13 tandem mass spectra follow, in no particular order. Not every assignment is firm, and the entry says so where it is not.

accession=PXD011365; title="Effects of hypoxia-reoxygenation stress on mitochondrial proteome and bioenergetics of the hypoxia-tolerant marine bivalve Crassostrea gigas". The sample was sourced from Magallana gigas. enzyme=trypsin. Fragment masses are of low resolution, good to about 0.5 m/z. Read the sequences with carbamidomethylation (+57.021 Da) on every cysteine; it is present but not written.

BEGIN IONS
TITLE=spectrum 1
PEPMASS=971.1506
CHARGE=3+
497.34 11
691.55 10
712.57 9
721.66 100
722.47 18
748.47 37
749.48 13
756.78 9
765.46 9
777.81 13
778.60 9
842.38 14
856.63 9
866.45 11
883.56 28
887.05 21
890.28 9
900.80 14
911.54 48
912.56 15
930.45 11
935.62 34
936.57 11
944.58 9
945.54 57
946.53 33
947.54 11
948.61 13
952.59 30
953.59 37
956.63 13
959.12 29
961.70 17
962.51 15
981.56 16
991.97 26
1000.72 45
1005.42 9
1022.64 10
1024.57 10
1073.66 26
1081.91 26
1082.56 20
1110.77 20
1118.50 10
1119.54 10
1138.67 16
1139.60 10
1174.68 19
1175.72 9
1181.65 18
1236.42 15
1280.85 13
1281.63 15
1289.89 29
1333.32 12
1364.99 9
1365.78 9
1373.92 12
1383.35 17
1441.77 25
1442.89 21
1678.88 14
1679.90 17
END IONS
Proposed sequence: unidentified

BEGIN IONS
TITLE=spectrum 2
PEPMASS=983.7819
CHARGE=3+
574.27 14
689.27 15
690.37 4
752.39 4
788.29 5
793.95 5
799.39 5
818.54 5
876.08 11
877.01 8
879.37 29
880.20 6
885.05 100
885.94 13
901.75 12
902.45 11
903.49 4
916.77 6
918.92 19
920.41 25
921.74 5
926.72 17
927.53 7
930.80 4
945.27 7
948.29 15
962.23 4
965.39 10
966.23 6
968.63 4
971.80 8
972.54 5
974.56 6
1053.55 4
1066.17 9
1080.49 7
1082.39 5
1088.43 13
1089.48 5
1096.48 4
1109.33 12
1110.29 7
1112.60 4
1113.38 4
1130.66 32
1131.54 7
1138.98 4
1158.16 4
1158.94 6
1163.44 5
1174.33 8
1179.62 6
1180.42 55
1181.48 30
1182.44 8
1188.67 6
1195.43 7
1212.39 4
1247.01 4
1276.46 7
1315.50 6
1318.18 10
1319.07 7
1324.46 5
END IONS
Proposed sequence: no confident match

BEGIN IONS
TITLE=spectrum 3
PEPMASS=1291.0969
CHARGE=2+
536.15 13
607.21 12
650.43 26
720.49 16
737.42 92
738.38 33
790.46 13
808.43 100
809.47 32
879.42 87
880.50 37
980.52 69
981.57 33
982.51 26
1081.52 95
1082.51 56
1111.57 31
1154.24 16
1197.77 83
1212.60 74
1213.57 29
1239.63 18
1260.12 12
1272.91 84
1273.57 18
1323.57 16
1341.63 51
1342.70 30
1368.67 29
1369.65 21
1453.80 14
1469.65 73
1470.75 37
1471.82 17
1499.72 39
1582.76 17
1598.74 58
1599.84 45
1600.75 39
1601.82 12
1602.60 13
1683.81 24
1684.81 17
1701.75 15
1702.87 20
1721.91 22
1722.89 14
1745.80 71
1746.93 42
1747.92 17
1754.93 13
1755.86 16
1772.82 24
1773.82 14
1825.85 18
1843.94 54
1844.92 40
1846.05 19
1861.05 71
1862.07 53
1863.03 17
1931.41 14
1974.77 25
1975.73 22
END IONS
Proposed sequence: unknown

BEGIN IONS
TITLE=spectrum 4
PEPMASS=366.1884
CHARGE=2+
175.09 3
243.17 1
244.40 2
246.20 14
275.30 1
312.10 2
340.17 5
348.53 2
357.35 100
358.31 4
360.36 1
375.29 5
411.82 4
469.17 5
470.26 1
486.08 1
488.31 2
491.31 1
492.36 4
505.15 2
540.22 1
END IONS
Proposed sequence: GEAVEAR [uncertain, 45%]; or DEIGAAR [outside chance, 20%]
The evidence is split between these peptides.
Fragment ions for the first candidate:
m/z 357.35: precursor-H2O++
m/z 246.20: y2
m/z 375.29: y3
m/z 175.09: y1

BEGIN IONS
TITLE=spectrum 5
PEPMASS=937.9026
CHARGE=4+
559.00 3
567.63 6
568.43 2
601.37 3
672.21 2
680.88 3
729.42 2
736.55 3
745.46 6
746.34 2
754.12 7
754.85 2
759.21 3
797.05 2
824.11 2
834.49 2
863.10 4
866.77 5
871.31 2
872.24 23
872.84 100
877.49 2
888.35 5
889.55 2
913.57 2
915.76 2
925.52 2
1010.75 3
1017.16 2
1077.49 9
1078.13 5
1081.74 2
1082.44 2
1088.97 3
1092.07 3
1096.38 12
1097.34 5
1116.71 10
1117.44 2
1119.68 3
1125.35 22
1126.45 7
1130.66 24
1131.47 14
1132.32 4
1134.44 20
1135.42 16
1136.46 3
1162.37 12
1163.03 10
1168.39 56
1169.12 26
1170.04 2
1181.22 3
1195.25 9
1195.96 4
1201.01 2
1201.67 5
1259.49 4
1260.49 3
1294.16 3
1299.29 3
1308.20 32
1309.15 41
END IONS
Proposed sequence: no confident match

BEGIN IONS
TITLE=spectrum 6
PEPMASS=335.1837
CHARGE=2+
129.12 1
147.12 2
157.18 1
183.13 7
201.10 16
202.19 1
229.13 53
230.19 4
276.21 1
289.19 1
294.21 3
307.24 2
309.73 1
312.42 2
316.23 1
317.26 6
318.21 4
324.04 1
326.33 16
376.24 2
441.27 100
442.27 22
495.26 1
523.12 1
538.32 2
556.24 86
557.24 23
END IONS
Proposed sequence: no reliable match

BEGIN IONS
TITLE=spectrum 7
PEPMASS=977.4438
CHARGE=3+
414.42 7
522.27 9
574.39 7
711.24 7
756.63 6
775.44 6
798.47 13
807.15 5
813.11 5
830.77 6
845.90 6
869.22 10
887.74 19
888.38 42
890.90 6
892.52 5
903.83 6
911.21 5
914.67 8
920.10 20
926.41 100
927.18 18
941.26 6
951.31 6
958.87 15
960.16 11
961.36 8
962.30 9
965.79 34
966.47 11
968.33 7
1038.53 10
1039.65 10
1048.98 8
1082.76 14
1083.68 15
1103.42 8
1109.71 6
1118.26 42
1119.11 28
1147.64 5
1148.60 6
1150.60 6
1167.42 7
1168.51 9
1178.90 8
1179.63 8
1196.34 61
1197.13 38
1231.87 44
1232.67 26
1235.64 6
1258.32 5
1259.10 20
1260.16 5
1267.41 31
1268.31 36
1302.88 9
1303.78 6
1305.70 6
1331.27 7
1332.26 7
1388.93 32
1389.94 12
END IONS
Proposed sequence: no peptide assigned

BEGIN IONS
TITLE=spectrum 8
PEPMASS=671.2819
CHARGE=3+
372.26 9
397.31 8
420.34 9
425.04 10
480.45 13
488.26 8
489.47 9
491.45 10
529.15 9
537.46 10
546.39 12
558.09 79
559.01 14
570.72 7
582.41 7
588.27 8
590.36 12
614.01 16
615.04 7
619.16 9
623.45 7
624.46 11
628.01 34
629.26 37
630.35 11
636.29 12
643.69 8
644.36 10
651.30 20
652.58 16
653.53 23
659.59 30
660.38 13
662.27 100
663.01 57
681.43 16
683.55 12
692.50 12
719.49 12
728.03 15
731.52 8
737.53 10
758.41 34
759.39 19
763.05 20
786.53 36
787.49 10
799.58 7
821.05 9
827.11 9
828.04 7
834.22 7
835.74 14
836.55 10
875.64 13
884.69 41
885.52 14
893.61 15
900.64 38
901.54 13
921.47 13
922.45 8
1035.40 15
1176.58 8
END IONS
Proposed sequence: not identified

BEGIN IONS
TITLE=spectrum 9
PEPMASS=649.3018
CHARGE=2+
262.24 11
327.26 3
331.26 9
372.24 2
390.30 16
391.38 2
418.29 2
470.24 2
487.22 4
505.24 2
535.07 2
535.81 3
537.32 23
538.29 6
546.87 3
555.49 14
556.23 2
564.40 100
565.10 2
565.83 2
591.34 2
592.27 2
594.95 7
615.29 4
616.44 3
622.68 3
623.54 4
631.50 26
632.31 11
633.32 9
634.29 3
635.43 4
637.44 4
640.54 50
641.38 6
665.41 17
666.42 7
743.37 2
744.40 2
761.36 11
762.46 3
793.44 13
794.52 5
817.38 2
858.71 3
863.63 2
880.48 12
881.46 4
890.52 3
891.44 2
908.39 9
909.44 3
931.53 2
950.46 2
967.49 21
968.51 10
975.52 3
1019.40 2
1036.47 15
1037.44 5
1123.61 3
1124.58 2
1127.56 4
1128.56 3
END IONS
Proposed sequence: unassigned

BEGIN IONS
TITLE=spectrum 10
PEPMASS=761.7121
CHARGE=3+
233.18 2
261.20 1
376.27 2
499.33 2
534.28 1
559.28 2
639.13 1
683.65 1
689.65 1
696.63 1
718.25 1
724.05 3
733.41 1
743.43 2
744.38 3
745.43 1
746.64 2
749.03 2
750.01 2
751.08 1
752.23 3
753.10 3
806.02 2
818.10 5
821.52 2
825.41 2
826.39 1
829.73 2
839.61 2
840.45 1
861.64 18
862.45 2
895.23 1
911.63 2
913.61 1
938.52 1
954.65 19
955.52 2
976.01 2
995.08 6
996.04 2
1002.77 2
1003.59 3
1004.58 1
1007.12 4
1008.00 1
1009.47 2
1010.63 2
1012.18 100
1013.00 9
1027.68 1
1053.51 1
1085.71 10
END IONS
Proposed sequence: LFDWSEEYVIENISADKPK [probable, 90%]
Chemical formula: C105H155N23O34
Precursor error: +1.7 ppm
Bond coverage: 5 of 18
Fragment ions:
m/z 1012.18: y17++
m/z 954.65: y16++
m/z 861.64: y15++
m/z 1085.71: y18++
m/z 818.10: y14++
m/z 724.05: y18+++
m/z 744.38: y13-H2O++
m/z 233.18: a2

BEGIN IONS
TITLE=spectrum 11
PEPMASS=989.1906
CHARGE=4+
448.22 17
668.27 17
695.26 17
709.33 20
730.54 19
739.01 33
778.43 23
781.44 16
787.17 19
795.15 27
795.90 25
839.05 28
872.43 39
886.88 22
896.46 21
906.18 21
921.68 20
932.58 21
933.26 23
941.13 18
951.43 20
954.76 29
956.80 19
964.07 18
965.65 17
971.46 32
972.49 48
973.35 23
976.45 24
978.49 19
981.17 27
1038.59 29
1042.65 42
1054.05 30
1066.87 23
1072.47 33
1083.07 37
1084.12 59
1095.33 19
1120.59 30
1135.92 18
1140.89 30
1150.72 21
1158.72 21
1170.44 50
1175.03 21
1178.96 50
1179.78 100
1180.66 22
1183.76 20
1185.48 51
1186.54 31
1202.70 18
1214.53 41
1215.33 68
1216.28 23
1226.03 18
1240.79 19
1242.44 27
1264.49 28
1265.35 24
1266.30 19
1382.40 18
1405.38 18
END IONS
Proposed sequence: not identified

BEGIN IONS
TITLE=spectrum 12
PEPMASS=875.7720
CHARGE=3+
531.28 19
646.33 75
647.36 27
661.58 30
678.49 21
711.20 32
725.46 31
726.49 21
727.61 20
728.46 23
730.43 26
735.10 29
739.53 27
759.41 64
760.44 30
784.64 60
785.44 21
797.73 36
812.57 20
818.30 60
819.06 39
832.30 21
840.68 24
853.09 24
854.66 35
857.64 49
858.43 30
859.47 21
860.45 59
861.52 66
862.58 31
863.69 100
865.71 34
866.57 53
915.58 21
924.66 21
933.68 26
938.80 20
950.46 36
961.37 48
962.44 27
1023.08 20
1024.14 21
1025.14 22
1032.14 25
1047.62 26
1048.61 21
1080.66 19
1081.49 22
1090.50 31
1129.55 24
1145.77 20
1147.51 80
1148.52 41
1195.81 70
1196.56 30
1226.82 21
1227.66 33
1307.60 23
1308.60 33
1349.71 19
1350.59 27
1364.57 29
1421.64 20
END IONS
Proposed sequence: none found

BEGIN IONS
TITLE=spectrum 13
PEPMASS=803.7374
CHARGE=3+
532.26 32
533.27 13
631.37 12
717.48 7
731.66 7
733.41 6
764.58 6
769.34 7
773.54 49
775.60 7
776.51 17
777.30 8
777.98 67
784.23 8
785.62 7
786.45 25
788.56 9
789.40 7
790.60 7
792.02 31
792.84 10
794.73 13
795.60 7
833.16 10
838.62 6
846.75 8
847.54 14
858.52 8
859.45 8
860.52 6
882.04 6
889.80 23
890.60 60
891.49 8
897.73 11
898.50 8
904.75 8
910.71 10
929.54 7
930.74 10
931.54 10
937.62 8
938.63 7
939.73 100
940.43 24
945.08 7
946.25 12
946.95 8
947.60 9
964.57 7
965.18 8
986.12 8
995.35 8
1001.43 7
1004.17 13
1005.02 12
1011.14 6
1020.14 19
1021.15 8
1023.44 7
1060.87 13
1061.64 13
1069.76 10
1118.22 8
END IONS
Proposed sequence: not identified